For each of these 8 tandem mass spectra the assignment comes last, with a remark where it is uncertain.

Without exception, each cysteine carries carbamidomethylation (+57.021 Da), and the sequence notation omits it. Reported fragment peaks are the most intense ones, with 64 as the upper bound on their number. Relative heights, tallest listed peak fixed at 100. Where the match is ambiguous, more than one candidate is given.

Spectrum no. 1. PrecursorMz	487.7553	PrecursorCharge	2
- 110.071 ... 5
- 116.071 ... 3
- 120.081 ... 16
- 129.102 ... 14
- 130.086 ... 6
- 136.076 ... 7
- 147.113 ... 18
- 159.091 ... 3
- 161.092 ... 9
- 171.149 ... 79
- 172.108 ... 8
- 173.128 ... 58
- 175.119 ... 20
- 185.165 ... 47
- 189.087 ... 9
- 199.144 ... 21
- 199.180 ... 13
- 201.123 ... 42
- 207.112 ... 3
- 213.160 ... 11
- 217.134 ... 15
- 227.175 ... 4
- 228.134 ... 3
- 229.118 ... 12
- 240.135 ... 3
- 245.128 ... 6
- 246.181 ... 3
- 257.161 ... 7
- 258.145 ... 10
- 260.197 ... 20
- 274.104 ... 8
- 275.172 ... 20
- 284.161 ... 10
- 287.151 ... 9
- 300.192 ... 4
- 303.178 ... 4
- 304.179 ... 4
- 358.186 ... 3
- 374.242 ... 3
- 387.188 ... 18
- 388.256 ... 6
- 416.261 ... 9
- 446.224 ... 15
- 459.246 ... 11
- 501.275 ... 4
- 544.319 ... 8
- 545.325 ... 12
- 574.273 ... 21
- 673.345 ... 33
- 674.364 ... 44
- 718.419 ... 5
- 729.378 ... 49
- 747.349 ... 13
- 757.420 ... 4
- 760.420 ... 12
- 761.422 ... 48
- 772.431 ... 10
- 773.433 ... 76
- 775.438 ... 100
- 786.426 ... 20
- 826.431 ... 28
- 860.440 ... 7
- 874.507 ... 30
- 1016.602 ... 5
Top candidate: TSIVDFHR
Conf.: 90%
Matched intensity: 14%
Residues the ladder does not order: T1-S2, F6-H7
Interpreted peaks: 673.345 [y5], 574.273 [y4], 786.426 [y6], 175.119 [y1], 120.081 [F immonium], 459.246 [y3], 284.161 [b3-18], 161.092 [a2], 189.087 [b2], 110.071 [H immonium]

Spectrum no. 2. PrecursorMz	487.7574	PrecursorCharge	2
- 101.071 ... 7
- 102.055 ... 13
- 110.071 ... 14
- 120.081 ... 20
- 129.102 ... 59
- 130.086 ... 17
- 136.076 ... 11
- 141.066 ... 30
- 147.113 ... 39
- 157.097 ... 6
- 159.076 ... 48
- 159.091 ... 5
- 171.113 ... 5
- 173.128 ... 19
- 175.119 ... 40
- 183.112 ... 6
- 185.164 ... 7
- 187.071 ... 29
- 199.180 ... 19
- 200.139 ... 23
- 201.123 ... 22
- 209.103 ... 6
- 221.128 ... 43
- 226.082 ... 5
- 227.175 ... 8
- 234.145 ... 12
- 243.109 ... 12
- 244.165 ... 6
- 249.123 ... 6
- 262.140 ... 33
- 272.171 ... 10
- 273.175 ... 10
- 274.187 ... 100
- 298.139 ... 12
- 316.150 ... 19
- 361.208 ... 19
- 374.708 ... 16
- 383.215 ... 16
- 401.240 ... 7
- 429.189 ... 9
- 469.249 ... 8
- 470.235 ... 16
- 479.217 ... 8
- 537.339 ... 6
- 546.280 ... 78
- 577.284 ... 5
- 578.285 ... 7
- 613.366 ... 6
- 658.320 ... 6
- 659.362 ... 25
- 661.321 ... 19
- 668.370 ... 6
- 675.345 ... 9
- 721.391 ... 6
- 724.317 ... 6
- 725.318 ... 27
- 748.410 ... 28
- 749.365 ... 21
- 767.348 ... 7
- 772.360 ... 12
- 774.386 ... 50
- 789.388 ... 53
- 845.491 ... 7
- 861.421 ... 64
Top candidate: LSDIYAHR
Conf.: 99%
Matched intensity: 30%
Residues the ladder does not order: A6-H7
Interpreted peaks: 546.280 [y4], 861.421 [y7], 774.386 [y6], 175.119 [y1], 659.362 [y5], 201.123 [b2], 316.150 [b3], 173.128 [a2], 383.215 [y3], 110.071 [H immonium], 298.139 [b3-18], 136.076 [Y immonium], 183.112 [b2-18]

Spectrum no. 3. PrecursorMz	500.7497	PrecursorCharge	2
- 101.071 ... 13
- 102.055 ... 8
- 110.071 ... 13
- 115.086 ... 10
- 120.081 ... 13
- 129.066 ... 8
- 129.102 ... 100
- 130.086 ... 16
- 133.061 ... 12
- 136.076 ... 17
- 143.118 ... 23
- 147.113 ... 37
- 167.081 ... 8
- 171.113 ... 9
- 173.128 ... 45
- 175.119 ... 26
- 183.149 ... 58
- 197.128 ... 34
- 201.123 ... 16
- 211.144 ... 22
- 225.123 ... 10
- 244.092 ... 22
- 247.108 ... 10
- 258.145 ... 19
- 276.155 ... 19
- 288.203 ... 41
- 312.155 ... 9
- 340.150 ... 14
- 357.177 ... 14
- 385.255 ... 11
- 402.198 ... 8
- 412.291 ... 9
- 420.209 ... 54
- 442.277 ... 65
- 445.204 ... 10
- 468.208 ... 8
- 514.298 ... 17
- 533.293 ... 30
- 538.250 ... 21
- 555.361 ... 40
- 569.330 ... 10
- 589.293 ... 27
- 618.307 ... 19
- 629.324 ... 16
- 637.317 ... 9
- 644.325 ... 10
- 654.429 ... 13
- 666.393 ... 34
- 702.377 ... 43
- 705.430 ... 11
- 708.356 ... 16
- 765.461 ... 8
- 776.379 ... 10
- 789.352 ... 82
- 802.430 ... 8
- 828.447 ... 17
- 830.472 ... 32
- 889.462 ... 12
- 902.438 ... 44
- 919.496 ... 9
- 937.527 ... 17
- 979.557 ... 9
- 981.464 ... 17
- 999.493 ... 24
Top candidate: [Gln->pyro-Glu]-QLDQIGSEK
Conf.: 50%
Competing matches: [Gln->pyro-Glu]-QIDQIGSEK (50%)
Interpreted peaks, assuming the first: 129.102 [y1-18], 420.209 [y4], 147.113 [y1], 197.128 [a2], 533.293 [y5], 276.155 [y2], 258.145 [y2-18], 130.086 [y1-17], 340.150 [b3], 357.177 [internal LDQ], 101.071 [Q immonium], 889.462 [y8], 225.123 [b2], 644.325 [y6-17], 776.379 [y7], 312.155 [a3], 402.198 [y4-18], 468.208 [b4], 102.055 [E immonium]

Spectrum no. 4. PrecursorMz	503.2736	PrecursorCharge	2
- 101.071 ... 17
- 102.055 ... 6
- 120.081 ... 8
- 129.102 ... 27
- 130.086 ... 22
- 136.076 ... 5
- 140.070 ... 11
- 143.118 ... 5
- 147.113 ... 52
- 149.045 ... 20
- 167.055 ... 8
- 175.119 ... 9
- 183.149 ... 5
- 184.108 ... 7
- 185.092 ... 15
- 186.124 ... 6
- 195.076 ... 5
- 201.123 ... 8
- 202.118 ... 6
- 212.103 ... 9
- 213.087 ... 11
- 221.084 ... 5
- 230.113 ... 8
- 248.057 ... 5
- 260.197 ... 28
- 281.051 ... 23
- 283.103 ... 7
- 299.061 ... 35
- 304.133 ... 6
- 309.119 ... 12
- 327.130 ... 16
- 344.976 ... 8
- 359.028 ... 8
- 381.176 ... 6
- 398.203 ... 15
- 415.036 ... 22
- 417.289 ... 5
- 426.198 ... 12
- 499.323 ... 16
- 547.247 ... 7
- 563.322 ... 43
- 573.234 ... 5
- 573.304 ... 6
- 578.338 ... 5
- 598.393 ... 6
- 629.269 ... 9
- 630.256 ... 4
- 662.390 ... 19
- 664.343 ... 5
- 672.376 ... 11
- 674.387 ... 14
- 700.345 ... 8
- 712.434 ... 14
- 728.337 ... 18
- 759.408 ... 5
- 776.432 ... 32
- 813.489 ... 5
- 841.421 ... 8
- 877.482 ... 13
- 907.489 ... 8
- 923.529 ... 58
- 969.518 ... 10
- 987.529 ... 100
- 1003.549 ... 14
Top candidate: QTNVM[Oxidation]GVIK
Conf.: 99%
Matched intensity: 44%
Residues the ladder does not order: M5-V7
Interpreted peaks: 147.113 [y1], 563.322 [y5], 776.432 [y7], 260.197 [y2], 129.102 [y1-18], 130.086 [y1-17], 662.390 [y6], 728.337 [b7-18], 101.071 [a1], 327.130 [b3-17], 499.323 [y5-64], 712.434 [y7-64], 877.482 [y8], 426.198 [b4-17], 213.087 [b2-17], 629.269 [b6-18], 212.103 [b2-18], 230.113 [b2], 841.421 [b8-18], 304.133 [internal VM[Oxidation]G], 598.393 [y6-64], 202.118 [a2], 573.234 [b5-17], 759.408 [y7-17], 630.256 [b6-17]

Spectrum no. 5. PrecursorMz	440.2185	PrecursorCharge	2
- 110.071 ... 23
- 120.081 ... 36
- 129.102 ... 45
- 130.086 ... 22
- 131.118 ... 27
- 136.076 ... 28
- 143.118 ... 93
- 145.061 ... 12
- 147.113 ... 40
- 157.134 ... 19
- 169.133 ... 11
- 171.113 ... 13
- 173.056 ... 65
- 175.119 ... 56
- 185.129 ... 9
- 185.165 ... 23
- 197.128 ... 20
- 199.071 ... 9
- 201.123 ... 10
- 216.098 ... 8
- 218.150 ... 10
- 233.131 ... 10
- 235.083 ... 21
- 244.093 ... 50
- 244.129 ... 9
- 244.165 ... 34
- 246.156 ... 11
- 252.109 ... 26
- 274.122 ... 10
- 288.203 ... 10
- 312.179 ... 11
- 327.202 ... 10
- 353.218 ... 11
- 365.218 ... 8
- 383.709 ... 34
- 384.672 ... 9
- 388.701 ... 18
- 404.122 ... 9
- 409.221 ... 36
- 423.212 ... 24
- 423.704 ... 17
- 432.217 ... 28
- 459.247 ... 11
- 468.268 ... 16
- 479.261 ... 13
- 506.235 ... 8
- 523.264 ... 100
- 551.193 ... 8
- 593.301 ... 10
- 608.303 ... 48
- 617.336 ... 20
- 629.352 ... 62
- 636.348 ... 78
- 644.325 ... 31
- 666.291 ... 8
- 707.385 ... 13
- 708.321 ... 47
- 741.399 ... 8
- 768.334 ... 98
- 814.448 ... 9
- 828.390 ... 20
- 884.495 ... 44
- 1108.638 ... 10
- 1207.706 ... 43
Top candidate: DGALNYAR
Conf.: 95%
Matched intensity: 28%
Residues the ladder does not order: D1-G2
Interpreted peaks: 523.264 [y4], 636.348 [y5], 173.056 [b2], 175.119 [y1], 244.093 [b3], 409.221 [y3], 136.076 [Y immonium], 707.385 [y6], 145.061 [a2], 246.156 [y2], 506.235 [y4-17], 216.098 [a3]

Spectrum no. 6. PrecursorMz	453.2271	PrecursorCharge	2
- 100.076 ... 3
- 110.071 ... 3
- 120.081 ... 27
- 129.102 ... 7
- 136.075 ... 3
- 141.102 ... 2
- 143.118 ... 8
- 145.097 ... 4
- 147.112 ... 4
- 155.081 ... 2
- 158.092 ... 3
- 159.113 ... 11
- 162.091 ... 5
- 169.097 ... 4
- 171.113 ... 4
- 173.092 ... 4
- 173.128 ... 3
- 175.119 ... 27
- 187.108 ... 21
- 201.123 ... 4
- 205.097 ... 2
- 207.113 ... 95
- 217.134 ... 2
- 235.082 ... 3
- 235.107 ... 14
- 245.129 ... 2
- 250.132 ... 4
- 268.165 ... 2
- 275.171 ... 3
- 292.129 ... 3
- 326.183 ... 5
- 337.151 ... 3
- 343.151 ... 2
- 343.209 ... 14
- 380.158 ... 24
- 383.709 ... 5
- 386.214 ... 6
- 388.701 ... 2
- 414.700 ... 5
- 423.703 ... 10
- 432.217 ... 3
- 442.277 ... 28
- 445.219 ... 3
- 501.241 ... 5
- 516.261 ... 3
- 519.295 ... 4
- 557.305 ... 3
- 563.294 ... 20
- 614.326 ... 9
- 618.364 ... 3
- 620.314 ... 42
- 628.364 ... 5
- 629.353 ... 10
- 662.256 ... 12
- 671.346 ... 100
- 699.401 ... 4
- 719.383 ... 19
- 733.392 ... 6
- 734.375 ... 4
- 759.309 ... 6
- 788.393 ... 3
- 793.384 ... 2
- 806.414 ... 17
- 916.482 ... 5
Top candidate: SFGGDVPAR
Conf.: 95%
Matched intensity: 51%
Residues the ladder does not order: S1-F2, P7-A8
Interpreted peaks: 671.346 [y7], 207.113 [a2], 442.277 [y4], 175.119 [y1], 120.081 [F immonium], 235.107 [b2], 343.209 [y3], 614.326 [y6], 326.183 [y3-17], 169.097 [internal PA], 292.129 [b3], 158.092 [y1-17], 557.305 [y5], 268.165 [internal VPA], 141.102 [internal PA-28], 205.097 [internal FG]

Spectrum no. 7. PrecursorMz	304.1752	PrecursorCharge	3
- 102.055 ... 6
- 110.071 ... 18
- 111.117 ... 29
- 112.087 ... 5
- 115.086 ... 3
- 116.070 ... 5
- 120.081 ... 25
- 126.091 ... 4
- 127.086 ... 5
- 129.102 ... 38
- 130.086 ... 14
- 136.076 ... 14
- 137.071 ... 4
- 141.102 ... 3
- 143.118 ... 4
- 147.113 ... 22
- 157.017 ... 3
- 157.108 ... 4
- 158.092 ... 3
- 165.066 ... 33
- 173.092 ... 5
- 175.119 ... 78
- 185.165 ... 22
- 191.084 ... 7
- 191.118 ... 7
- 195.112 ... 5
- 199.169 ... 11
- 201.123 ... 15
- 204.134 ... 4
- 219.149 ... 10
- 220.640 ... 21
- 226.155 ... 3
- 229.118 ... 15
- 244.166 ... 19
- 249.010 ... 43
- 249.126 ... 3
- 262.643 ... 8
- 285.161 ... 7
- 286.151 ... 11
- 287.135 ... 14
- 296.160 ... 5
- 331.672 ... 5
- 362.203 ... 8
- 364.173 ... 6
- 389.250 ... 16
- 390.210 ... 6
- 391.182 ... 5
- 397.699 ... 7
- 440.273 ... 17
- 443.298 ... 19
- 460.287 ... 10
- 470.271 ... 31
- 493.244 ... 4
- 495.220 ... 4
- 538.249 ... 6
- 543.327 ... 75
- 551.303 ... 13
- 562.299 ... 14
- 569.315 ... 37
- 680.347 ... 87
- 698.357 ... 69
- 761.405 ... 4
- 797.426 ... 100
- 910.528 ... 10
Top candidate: LVEEHKR
Conf.: 90%
Matched intensity: 47%
Residues the ladder does not order: H5-K6
Interpreted peaks: 797.426 [y6], 680.347 [y5-18], 175.119 [y1], 698.357 [y5], 569.315 [y4], 185.165 [a2], 220.640 [y3^2], 110.071 [H immonium], 440.273 [y3], 229.118 [internal VE], 201.123 [internal VE-28], 551.303 [y4-18], 285.161 [y4^2], 102.055 [E immonium], 390.210 [y6-18^2], 112.087 [R-17 immonium], 495.220 [internal VEEH], 157.108 [y1-18], 158.092 [y1-17]

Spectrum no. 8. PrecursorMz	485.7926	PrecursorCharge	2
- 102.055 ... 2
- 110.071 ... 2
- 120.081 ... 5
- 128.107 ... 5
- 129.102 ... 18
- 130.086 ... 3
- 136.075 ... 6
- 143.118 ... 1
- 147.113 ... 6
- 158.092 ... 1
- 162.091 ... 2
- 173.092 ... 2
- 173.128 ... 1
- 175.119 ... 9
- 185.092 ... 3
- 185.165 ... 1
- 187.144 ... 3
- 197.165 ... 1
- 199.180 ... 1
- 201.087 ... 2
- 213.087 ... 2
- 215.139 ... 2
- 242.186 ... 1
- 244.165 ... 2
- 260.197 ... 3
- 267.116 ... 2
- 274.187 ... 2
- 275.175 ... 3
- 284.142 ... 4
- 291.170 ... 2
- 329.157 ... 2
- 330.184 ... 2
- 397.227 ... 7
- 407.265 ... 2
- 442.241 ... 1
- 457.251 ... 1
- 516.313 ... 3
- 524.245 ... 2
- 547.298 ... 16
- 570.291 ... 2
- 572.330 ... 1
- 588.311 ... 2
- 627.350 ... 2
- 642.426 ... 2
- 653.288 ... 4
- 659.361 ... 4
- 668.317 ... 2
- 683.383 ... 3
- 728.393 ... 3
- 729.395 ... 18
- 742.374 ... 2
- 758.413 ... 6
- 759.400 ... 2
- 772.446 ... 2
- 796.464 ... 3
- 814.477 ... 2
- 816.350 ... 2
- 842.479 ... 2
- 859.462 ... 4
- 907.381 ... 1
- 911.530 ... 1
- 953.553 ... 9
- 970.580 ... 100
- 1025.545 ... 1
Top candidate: RGDLQLLR
Conf.: 80%
Interpreted peaks: 970.580 [precursor], 175.119 [y1], 796.464 [b7], 683.383 [b6], 329.157 [b3], 642.426 [y5], 814.477 [y7], 570.291 [b5], 158.092 [y1-17], 442.241 [b4]

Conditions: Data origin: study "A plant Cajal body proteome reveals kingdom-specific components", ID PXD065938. Derived from Nicotiana benthamiana. The proteins were cleaved with trypsin. Processing: isotope clusters collapsed and converted to charge 1; other peaks left as measured.